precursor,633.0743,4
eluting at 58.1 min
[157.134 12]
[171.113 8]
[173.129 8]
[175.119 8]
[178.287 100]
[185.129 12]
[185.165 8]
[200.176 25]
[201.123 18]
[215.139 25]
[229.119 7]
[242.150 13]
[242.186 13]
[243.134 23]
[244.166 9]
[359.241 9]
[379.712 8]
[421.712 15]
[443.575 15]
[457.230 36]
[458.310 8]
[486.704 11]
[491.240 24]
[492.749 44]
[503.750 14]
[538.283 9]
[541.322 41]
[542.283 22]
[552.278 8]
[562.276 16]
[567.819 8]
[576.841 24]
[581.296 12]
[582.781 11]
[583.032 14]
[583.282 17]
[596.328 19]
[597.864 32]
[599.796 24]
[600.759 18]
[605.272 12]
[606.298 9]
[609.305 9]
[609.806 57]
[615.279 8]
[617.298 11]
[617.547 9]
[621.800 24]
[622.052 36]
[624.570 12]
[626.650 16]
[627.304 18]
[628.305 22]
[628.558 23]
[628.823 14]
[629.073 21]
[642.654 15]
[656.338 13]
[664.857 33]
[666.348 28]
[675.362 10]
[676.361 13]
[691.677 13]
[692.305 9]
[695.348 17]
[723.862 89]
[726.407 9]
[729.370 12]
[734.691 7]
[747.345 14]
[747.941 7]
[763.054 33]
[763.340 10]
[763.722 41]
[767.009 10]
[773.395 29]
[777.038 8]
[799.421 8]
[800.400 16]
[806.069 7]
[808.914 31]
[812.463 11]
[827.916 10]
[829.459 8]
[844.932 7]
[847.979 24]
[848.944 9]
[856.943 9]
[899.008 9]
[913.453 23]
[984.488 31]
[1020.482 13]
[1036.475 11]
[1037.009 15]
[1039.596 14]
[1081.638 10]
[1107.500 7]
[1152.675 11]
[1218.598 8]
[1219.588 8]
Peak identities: 175.119 y1, 242.150 internal AAV, 359.241 y3, 421.712 b7++, 457.230 b8++, 458.310 y4, 492.749 b9++, 542.283 b10++, 581.296 y10++, 599.796 b11++, 609.806 y11++, 656.338 b12++, 666.348 y12++, 695.348 b6, 723.862 y13++, 726.407 y6, 773.395 y14++, 800.400 y15-NH3++, 808.914 y15++, 913.453 b8, 984.488 b9, 1218.598 y11
Sequences that fit:
1. SPRPQEFAAVDLGSNSFHMVIAR (0.99)
PTMs: none; Theoretical neutral mass: 2528.2594 Da; Precursor error: +3.4 ppm; Matched intensity: 31%; Bond coverage: 12 of 22; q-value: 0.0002; Taxon: Escherichia coli; Order not shown by the fragments: S1-E6, S14-F17, H18-M19, I21-A22

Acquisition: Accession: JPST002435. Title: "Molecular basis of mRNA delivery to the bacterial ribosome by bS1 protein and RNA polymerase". Taxon: Escherichia coli. The study examines how the 30S ribosomal subunit is recruited to mRNAs by ribosomal protein bS1 and RNA polymerase, combining cryo-EM, single-molecule fluorescence and whole-cell cross-linking mass spectrometry. These runs are peptide size-exclusion fractions of one cross-linked E. coli sample enriched by RNA polymerase (RpoB) pull-down, each injected once or twice. The sample: fraction: peptide SEC fraction 8. The proteins were cleaved with trypsin. Fragmentation: HCD; instrument: Orbitrap Fusion Lumos.